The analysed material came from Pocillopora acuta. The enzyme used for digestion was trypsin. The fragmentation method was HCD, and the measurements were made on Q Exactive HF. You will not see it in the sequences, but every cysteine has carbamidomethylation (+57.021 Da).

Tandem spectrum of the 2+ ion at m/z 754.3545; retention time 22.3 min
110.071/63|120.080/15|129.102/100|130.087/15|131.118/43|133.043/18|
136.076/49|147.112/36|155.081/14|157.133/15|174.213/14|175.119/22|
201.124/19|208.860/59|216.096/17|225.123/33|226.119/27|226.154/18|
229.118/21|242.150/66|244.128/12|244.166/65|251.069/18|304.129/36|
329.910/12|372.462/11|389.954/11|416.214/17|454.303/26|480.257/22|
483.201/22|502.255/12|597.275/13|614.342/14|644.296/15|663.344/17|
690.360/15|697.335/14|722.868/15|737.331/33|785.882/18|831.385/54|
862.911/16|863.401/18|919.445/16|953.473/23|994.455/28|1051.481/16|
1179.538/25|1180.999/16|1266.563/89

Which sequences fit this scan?
LQSGQYGCCPLPK (99%)

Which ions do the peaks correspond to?
mz,ion
129.102,y1-H2O
130.087,y1-NH3
133.043,C(cam) immonium
136.076,Y immonium
147.112,y1
225.123,b2-NH3
226.154,y2-H2O
242.150,b2
244.166,y2
454.303,y4
831.385,y7
994.455,y8
1179.538,y10
1266.563,y11

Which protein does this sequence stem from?
Granulins domain-containing protein (pdam_00019018, A0A3M6V2C8, Pocillopora damicornis), residues 348 to 360 (shared; other genes: 1).

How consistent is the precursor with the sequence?
By calculation the m/z is 754.3552, which means an error of -1.0 ppm.